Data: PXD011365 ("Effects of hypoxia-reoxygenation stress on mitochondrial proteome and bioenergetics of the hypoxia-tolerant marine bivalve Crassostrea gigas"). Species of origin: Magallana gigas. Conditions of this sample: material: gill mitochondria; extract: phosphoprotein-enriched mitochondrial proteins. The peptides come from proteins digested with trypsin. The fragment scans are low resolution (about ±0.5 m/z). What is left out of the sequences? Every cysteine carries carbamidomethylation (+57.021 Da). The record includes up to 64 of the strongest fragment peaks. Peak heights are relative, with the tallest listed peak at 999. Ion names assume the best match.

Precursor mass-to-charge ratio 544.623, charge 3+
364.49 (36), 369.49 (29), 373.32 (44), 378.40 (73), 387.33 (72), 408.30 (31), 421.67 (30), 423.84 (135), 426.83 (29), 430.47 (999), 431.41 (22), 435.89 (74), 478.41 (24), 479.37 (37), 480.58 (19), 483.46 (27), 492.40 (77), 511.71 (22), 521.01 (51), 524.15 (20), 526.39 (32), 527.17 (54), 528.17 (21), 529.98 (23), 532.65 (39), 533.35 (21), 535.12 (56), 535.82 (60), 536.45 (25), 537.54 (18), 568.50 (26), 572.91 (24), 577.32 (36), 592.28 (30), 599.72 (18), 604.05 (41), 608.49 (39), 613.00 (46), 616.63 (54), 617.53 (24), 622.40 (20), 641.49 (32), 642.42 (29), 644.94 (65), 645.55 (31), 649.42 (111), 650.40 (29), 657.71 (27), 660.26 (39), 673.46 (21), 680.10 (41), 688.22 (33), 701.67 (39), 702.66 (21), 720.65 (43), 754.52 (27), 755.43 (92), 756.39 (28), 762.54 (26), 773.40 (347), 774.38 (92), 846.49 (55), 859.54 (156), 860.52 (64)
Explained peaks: 430.47 [y8++], 479.37 [y4+], 592.28 [y5+], 649.42 [y6+], 650.40 [y6+ M+1], 660.26 [b6+], 755.43 [b7-H2O+], 756.39 [b7-H2O+ M+1], 762.54 [y7+], 773.40 [b7+ or y14++], 859.54 [y8+], 860.52 [y8+ M+1]
Peptide matches:
- SHNSFSIPIGIAFNK: 0.99
Theoretical neutral mass: 1630.8467 Da | Matched intensity: 49%